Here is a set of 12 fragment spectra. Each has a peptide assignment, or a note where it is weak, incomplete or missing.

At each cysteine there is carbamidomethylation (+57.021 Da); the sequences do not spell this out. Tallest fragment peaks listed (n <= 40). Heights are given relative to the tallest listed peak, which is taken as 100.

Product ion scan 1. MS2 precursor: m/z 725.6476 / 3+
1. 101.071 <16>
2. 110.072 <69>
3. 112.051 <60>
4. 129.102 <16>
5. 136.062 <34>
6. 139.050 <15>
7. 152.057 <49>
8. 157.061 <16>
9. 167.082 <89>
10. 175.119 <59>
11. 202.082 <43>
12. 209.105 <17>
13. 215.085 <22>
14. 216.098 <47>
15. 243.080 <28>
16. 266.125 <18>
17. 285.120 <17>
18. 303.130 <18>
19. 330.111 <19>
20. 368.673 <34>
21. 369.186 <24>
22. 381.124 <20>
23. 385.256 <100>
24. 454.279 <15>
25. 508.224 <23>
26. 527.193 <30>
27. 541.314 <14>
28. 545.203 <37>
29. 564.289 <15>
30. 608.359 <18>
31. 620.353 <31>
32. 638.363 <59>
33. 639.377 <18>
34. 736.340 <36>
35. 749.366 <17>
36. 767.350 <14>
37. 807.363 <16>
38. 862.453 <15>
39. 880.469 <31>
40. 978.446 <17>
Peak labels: y1 +R = 175.119, y3 +PL = 385.256, y6 +PSS(+79.97) = 736.340, y6++ = 368.673, y9 +GNA = 978.446, b2 +(-17.03)-QM = 243.080, b3 +S = 330.111, b5 +NT = 545.203, y4-H3PO4 = 454.279, y5-H3PO4 = 541.314, y6-H3PO4 = 638.363, y9-H3PO4 = 880.469, b5-H2O = 527.193, a2 = 215.085, SN internal = 202.082, AH internal = 209.105, NT internal = 216.098, HQ internal = 266.125, SNT-H2O internal = 285.120, SNT internal = 303.130, imm Q = 101.071, imm H = 110.072
Putative peptide: (-17.03)-QMSNTQSTAHQGNAPSS(+79.97)PLR
Confidence in the match: probable
Precursor mass error: -0.1 ppm
Source protein: DNA replication licensing factor MCM4 (NCU02539, Q7SHS5)
Protein positions: 66-85
Observed mass: 2173.921 Da
Order not shown by the fragments: Q1-M2, N4-T5, Q6-Q11, G12-A14, P15-S17, P18-L19

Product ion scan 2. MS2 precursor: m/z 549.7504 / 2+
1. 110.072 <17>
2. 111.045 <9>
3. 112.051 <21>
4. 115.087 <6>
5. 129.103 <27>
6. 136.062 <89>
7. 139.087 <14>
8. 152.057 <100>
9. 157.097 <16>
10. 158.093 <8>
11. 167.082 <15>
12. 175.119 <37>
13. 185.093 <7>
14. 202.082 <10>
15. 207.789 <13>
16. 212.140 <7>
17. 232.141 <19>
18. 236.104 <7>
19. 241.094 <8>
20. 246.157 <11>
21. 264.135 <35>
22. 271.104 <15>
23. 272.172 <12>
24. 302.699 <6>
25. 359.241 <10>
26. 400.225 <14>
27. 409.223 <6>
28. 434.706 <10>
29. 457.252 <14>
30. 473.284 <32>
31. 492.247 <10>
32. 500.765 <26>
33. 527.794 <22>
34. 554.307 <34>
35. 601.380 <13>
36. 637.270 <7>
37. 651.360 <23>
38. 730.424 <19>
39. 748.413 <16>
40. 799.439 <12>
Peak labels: y1 +R = 175.119, y2 +A = 246.157, y3 +L = 359.241, y4 +N = 473.284, y5 +K = 601.380, y6 +E = 730.424, b2 +SN = 202.082, y1-NH3 = 158.093, y7-H3PO4 = 799.439, y7-H3PO4++ = 400.225, y8-H3PO4++ = 457.252, b3-H3PO4 = 271.104, p-H3PO4++ = 500.765
Putative peptide: SNS(+79.97)EKNLAR
Confidence in the match: secure
Precursor mass error: -0.4 ppm
Source protein: Cyclin-dependent protein kinase complex component (NCU08772, Q1K4U8)
Protein positions: 116-124
Observed mass: 1097.486 Da
Order not shown by the fragments: S1-N2

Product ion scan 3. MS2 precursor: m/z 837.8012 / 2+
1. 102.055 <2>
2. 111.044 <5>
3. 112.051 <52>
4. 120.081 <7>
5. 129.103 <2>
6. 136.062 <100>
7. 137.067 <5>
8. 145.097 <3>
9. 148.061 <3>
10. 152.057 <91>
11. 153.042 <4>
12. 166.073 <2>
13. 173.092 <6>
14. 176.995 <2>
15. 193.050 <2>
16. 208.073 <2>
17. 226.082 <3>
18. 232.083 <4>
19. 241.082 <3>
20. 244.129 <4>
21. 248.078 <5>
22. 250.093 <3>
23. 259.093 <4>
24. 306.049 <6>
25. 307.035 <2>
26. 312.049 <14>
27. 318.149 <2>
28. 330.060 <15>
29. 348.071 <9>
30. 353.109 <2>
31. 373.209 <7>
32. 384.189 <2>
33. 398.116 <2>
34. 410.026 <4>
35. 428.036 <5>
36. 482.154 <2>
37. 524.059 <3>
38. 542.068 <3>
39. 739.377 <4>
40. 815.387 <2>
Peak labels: y1 +E = 148.061, b2 +TA = 173.092, b3 +A = 244.129, y2-H2O = 259.093, b5-H2O = 384.189, a2 = 145.097, imm E = 102.055
Putative peptide: TAAASAAQEEES(+79.97)GDEE
Confidence in the match: uncertain
Not ruled out: TAAAS(+79.97)AAQEEESGDEE - outside chance
Observed mass: 1673.588 Da

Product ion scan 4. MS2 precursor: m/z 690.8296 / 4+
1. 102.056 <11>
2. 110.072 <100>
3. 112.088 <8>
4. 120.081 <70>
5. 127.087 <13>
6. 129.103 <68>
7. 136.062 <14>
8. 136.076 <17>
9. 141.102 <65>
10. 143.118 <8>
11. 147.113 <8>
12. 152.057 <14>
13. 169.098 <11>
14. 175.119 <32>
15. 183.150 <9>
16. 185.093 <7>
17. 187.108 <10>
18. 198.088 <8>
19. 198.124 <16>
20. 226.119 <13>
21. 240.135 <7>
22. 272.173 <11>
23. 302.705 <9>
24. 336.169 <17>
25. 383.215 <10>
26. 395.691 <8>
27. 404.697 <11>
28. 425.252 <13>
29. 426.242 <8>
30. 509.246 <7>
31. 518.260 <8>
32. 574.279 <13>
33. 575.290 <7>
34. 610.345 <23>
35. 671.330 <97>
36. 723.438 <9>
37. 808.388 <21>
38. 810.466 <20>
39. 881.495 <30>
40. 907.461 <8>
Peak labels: y1 +R = 175.119, y2 +P = 272.173, y5 +GMN = 574.279, y6 +P = 671.330, y6++ = 336.169, y7 +H = 808.388, y7++ = 404.697, y8 +V = 907.461, y10++ +GA = 518.260, y11++ +N = 575.290, b2 +VS = 187.108, b2-H2O = 169.098, imm E = 102.056, imm H = 110.072, imm R-NH3 = 112.088
Putative peptide: VSSKIDVS(+79.97)DKTEELNGAVHPGMNPR
Confidence in the match: outside chance
Not ruled out: VSS(+79.97)KIDVSDKTEELNGAVHPGMNPR - outside chance; VSSKIDVSDKT(+79.97)EELNGAVHPGMNPR - outside chance; VS(+79.97)SKIDVSDKTEELNGAVHPGMNPR - outside chance
Source protein: BTB domain-containing protein (NCU08847, V5INL1)
Protein positions: 557-581
Observed mass: 2759.289 Da

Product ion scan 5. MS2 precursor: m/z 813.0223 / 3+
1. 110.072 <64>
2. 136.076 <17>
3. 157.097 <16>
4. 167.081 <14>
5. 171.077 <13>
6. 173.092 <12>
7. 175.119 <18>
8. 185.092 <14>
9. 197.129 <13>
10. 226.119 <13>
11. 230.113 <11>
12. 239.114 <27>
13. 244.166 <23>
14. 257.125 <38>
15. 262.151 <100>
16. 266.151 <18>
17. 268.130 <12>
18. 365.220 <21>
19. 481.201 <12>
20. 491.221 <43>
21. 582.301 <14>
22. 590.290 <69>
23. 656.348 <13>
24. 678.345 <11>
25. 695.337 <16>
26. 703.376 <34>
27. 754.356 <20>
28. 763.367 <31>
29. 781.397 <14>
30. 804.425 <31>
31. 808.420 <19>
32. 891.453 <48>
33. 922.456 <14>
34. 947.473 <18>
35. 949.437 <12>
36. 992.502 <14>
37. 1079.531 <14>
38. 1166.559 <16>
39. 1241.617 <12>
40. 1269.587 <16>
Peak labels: y1 +R = 175.119, y2 +S = 262.151, y4 +ND = 491.221, y5 +V = 590.290, y6 +L = 703.376, y7 +T = 804.425, y8 +S = 891.453, y9 +T = 992.502, y10 +S = 1079.531, y11 +S = 1166.559, b7-H3PO4 = 695.337, b8-H3PO4 = 808.420, a2 = 173.092, PS-CO internal = 157.097, PS-H2O internal = 167.081, PS internal = 185.092, PV internal = 197.129, TQ internal = 230.113
Putative peptide: EATQS(+79.97)PVLT(+79.97)PSSSTSTLVNDSR
Confidence in the match: uncertain
Not ruled out: EATQS(+79.97)PVLTPS(+79.97)SSTSTLVNDSR - outside chance; EAT(+79.97)QSPVLT(+79.97)PSSSTSTLVNDSR - outside chance
Source protein: Serine/threonine-protein phosphatase 2A 56 kDa regulatory subunit (NCU03786, Q7S7P2)
Protein positions: 39-60
Observed mass: 2436.045 Da

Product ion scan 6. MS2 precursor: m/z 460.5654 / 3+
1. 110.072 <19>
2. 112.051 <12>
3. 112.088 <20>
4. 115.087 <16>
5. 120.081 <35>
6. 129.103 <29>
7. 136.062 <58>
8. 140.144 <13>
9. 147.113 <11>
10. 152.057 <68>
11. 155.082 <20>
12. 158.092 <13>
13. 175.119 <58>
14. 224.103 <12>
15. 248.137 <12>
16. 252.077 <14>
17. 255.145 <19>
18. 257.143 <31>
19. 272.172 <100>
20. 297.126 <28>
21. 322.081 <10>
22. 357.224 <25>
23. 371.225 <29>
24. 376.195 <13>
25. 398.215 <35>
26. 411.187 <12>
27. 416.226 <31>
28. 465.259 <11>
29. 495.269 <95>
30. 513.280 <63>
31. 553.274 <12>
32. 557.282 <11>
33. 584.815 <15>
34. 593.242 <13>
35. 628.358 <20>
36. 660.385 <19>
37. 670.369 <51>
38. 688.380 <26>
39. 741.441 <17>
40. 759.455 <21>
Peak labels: y1 +R = 175.119, y2 +P = 272.172, y5 +PGS(+79.97) = 593.242, y5++ = 297.126, b3 +ISR = 357.224, b6 +PFS = 688.380, y1-NH3 = 158.092, y2-NH3 = 255.145, y4-H3PO4 = 398.215, y5-H3PO4 = 495.269, y5-H3PO4++ = 248.137, y11-H3PO4++ = 584.815, b6-H2O = 670.369, a6 = 660.385, PG internal = 155.082, PGS(+79.97) internal = 322.081, imm R-NH3 = 112.088, imm F = 120.081
Putative peptide: ISRPFSVPGS(+79.97)PR
Confidence in the match: probable
Precursor mass error: -1.1 ppm
Source protein: Glycogen [starch] synthase (gsy-1, O93869)
Protein positions: 627-638
Observed mass: 1378.674 Da
Order not shown by the fragments: I1-R3, P4-S6, P8-S10

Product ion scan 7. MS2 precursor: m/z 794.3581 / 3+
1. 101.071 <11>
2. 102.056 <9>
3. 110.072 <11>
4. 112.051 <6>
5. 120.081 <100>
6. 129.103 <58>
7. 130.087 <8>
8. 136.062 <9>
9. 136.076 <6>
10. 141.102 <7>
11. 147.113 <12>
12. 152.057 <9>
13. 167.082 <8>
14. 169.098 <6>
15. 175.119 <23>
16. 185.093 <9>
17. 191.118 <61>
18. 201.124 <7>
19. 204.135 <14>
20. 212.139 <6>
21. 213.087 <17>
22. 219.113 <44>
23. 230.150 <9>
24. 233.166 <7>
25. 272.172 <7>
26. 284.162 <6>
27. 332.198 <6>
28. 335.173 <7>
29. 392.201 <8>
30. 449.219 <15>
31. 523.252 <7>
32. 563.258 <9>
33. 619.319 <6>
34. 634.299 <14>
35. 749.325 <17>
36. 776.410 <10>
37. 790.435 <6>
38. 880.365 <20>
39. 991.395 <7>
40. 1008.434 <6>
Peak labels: y1 +K = 147.113, y2 +G = 204.135, y3 +M = 335.173, y4 +G = 392.201, y5 +G = 449.219, y6 +N = 563.258, y7 +A = 634.299, y8 +D = 749.325, y9 +M = 880.365, y10 +Q = 1008.434, b2 +AF = 219.113, b3 +I = 332.198, y1-H2O = 129.103, y1-NH3 = 130.087, y10-NH3 = 991.395, a2 = 191.118, PS-H2O internal = 167.082, PS internal = 185.093, IS internal = 201.124, TK-H2O internal = 212.139, TK internal = 230.150, imm Q = 101.071, imm F = 120.081
Putative peptide: AFISTKPSFS(+79.97)NLQMDANGGMGK
Confidence in the match: outside chance
Not ruled out: AFISTKPS(+79.97)FSNLQMDANGGMGK - outside chance; AFIS(+79.97)TKPSFSNLQMDANGGMGK - outside chance; AFIST(+79.97)KPSFSNLQMDANGGMGK - outside chance
Source protein: SAM binding domain-containing protein (NCU07784, Q1K681)
Protein positions: 704-725
Observed mass: 2380.052 Da

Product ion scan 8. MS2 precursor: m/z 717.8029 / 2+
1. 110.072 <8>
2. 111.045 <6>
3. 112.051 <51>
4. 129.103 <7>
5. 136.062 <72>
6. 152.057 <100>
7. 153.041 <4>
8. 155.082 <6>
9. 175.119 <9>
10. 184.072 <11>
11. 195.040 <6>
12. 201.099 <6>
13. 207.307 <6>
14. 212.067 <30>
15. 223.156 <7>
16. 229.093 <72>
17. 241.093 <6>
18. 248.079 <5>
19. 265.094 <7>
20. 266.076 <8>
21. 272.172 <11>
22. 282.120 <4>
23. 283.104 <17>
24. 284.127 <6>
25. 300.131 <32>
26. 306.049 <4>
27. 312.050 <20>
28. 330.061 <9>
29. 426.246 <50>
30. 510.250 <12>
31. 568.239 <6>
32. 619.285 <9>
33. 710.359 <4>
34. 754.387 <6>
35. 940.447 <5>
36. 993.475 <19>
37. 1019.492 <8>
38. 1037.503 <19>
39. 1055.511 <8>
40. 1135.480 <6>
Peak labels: y1 +R = 175.119, y2 +P = 272.172, y4 +PG = 426.246, y11 = 1135.480, y11++ = 568.239, b2 +NN = 229.093, b3 +A = 300.131, y8-H3PO4 = 754.387, y10-H3PO4 = 940.447, y11-H3PO4 = 1037.503, b2-NH3 = 212.067, b3-H2O = 282.120, b3-NH3 = 283.104, a2 = 201.099, PG internal = 155.082
Putative peptide: NNAPGEGTTS(+79.97)PGPR
Confidence in the match: favoured
Not ruled out: NNAPGEGT(+79.97)TSPGPR - outside chance; NNAPGEGTT(+79.97)SPGPR - outside chance
Source protein: G-protein coupled receptors family 2 profile 2 domain-containing protein (NCU03253, Q7SEH4)
Protein positions: 468-481
Observed mass: 1433.591 Da

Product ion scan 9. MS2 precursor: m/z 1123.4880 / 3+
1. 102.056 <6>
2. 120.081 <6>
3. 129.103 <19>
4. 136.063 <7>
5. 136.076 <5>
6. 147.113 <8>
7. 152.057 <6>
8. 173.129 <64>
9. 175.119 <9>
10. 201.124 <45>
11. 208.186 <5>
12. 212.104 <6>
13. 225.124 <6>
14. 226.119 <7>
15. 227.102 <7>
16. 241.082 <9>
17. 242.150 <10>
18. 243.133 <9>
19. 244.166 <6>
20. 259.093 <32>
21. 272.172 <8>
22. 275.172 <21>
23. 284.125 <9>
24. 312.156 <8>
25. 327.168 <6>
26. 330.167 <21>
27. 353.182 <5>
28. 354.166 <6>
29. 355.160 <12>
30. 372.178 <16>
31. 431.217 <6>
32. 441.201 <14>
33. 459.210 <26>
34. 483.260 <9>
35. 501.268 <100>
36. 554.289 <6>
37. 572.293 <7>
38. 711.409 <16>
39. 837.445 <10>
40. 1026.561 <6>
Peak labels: y1 +K = 147.113, y3 +GA = 275.172, y5 +PE = 501.268, y7 +PI = 711.409, b2 +SL = 201.124, b3 +E = 330.167, b4 +E = 459.210, b5 +L = 572.293, y1-H2O = 129.103, y5-H2O = 483.260, y9-H3PO4 = 837.445, b3-H2O = 312.156, b4-H2O = 441.201, b5-H2O = 554.289, a2 = 173.129, a4 = 431.217, LE-H2O internal = 225.124, PE internal = 227.102, EE-H2O internal = 241.082, LQ internal = 242.150, LE internal = 243.133, EE internal = 259.093, PEG internal = 284.125, LEE-H2O internal = 354.166, PEGA internal = 355.160, LEE internal = 372.178, imm E = 102.056
Putative peptide: SLEELQASAASAATAKADDDEEDDGS(+79.97)PIPEGAK
Confidence in the match: probable
Precursor mass error: -1.3 ppm
Source protein: UBX domain-containing protein (NCU08955, V5INH4)
Protein positions: 43-75
Observed mass: 3367.442 Da
Order not shown by the fragments: S1-L2, Q6-S26, P27-I28, P29-E30, G31-A32

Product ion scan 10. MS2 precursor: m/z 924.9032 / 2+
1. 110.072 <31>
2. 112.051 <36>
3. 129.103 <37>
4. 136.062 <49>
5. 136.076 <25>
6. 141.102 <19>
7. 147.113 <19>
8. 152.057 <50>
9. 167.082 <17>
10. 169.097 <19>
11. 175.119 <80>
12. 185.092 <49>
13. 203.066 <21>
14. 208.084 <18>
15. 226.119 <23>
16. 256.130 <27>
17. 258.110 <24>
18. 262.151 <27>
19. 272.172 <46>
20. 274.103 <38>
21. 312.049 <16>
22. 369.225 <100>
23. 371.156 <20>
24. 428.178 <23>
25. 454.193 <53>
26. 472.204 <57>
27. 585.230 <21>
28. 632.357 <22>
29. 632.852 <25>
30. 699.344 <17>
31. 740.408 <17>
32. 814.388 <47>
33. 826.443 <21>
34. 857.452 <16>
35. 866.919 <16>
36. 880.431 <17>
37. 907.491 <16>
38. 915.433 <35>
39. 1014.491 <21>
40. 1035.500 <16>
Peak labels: y1 +R = 175.119, y2 +P = 272.172, y3 +P = 369.225, b2 +(+42.01)-AA = 185.092, b3 +A = 256.130, b4 +D = 371.156, b5 +T = 472.204, y7-H3PO4 = 699.344, y10-H3PO4 = 1035.500, b2-H2O = 167.082, b5-H2O = 454.193, b6-H2O = 585.230, AAD internal = 258.110, imm H = 110.072
Putative peptide: (+42.01)-AAADTMLHQASSSS(+79.97)PPR
Confidence in the match: favoured
Not ruled out: (+42.01)-AAADTMLHQAS(+79.97)SSSPPR - outside chance; (+42.01)-AAADTMLHQASSS(+79.97)SPPR - outside chance; (+42.01)-AAADTMLHQASS(+79.97)SSPPR - outside chance
Source protein: DNA/RNA-binding protein Alba-like domain-containing protein (NCU03884, Q7RXG6)
Protein positions: 2-18
Observed mass: 1847.792 Da

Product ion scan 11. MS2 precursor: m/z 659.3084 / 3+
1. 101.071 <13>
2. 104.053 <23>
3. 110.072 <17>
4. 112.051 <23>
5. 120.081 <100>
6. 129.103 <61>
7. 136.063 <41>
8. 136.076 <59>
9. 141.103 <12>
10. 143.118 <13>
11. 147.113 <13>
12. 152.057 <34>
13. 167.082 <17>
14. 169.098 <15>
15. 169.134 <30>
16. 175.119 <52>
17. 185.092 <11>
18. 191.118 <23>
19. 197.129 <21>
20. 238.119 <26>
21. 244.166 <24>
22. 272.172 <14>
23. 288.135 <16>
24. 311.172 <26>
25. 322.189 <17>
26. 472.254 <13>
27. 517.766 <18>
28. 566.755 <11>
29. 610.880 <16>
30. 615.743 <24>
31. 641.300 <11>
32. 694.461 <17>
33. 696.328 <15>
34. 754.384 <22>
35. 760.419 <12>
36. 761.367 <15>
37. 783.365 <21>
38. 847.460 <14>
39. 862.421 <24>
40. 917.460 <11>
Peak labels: y1 +R = 175.119, y7 = 761.367, y8 +T = 862.421, b6-H3PO4 = 641.300, b7-H3PO4 = 754.384, b8-H3PO4 = 917.460, imm H = 110.072, imm F = 120.081, imm Y = 136.076
Putative peptide: (+42.01)-S(+79.97)RNGTTLYVTGFSHGTR
Confidence in the match: uncertain
Not ruled out: (+42.01)-SRNGTT(+79.97)LYVTGFSHGTR - outside chance; (+42.01)-SRNGT(+79.97)TLYVTGFSHGTR - outside chance
Source protein: RRM domain-containing protein (NCU03990, V5INA7)
Protein positions: 2-18
Observed mass: 1974.903 Da

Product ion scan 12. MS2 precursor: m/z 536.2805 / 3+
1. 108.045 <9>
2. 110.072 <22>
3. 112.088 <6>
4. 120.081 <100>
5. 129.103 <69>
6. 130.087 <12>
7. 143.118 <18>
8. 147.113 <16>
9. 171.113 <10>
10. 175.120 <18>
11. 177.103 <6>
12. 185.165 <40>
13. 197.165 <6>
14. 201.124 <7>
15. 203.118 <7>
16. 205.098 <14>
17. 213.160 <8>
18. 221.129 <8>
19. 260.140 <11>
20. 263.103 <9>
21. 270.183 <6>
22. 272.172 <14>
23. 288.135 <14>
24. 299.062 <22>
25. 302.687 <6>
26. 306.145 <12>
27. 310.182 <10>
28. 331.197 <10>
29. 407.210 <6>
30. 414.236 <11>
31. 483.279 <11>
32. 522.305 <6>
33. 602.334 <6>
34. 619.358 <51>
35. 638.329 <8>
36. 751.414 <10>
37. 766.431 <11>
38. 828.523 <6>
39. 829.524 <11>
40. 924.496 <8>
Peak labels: y1 +K = 147.113, y3 +PS = 331.197, b2 +VL = 213.160, b3 +G = 270.183, y1-H2O = 129.103, y1-NH3 = 130.087, y4-H3PO4 = 414.236, y6-H3PO4 = 638.329, y7-H3PO4 = 751.414, a2 = 185.165, imm H = 110.072, imm F = 120.081
Putative peptide: VLGLFDLISHT(+79.97)PSK
Confidence in the match: favoured
Not ruled out: VLGLFDLIS(+79.97)HTPSK - outside chance
Source protein: DNA replication regulator sld2 (drc-4, Q7S438)
Protein positions: 144-157
Observed mass: 1605.820 Da

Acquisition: The sample was taken from Neurospora crassa. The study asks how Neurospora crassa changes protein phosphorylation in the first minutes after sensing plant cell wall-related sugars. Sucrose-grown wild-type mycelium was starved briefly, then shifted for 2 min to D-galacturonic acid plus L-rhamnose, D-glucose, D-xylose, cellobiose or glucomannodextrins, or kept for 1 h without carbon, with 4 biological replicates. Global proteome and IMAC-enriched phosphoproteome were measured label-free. The peptides result from digestion with trypsin. Acquisition was done on Q Exactive.